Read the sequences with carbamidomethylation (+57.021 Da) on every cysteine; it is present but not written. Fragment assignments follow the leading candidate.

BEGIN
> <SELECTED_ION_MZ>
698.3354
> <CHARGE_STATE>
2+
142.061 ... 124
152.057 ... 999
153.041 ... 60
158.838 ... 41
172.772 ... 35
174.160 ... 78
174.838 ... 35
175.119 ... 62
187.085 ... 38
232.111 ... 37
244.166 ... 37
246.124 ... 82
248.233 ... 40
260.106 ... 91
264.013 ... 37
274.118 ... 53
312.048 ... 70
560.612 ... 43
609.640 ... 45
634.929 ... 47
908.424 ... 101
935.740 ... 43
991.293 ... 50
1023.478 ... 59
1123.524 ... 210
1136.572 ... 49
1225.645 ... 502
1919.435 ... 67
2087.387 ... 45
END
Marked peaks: b2 = 260.106, b8 = 1023.478, y9 = 1136.572, y2 = 244.166, a2 = 232.111
Proposed sequence: VCLECVYVEPK
Certainty: fairly high, 90%
Chemical formula: C61H98N14O19S2 | Share of listed intensity explained: 9% | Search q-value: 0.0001 | Measured neutral mass: 1394.656 Da | Order not shown by the fragments: V1-C2, L3-V8, P10-K11

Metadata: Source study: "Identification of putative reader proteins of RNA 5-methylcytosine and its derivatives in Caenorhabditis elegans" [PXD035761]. Material from Caenorhabditis elegans was analysed. Whole-worm lysate pulldown with biotinylated modified RNA baits; TCEP reduction, iodoacetamide alkylation, Lys-C/trypsin digestion, C18 desalting; nano RP-LC (50 cm EASY-Spray C18, 4 h gradient) on Q Exactive, DDA top-15 HCD; MaxQuant, iBAQ. The sample: material: whole worm lysate, RNA bait pulldown; time: gravid adult; medium: NGM plates with E. coli HB101. Proteolysis: trypsin. Analysis was carried out on Q Exactive. The peak lists were processed by MaxQuant, which moves fragments of known charge to their 1+ m/z.